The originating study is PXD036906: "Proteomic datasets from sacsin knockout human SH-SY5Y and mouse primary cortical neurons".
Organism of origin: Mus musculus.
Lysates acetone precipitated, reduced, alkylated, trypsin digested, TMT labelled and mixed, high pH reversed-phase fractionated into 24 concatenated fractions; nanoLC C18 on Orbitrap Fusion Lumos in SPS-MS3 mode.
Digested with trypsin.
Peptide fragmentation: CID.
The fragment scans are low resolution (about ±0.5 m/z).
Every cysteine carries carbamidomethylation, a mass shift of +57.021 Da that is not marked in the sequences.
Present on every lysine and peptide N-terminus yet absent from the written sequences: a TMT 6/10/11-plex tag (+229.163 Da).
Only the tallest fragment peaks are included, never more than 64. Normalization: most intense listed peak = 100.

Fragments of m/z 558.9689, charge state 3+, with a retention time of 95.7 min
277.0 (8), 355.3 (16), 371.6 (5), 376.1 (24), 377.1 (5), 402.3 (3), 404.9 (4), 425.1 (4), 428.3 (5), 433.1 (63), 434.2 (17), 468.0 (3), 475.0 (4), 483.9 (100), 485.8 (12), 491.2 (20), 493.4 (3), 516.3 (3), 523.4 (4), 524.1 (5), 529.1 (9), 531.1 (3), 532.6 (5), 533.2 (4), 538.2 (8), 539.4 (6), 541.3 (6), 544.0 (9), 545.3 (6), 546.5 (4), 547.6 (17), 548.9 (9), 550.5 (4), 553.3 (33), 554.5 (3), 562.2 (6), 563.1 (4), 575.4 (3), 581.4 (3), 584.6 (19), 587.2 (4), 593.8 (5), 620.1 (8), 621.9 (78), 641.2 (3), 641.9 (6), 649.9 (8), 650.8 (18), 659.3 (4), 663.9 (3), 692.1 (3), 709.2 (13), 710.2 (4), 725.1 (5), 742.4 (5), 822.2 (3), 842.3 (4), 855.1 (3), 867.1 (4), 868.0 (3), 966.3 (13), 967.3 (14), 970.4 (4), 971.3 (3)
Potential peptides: {"NCISYVFEGK": "secure"}
Modifications: only the fixed ones
Elemental formula: C70[13C]8H121N15[15N]2O21S
Theoretical neutral mass: 1673.8853 Da
Precursor mass error: -0.2 ppm
Share of listed intensity explained: 50%
Cleavages seen: 4 of 9
Precursor neutral mass: 1673.885 Da
Order not shown by the fragments: N1-V6
Assigned peaks:
277.0 8 none
355.3 16 y4 2+
371.6 5 none
376.1 24 y1
377.1 5 y1 isotope
402.3 3 none
404.9 4 none
425.1 4 none
428.3 5 none
433.1 63 y2
434.2 17 none
468.0 3 none
475.0 4 none
483.9 100 b6 2+
485.8 12 none
491.2 20 none
493.4 3 none
516.3 3 none
523.4 4 none
524.1 5 none
529.1 9 none
531.1 3 none
532.6 5 none
533.2 4 none
538.2 8 none
539.4 6 none
541.3 6 none
544.0 9 none
545.3 6 none
546.5 4 none
547.6 17 none
548.9 9 none
550.5 4 none
553.3 33 none
554.5 3 none
562.2 6 y3
563.1 4 none
575.4 3 none
581.4 3 none
584.6 19 none
587.2 4 none
593.8 5 none
620.1 8 none
621.9 78 b8 2+
641.2 3 none
641.9 6 none
649.9 8 none
650.8 18 b9 2+
659.3 4 none
663.9 3 none
692.1 3 none
709.2 13 y4
710.2 4 y4 isotope
725.1 5 none
742.4 5 none
822.2 3 none
842.3 4 none
855.1 3 none
867.1 4 none
868.0 3 none
966.3 13 b6
967.3 14 none
970.4 4 none
971.3 3 none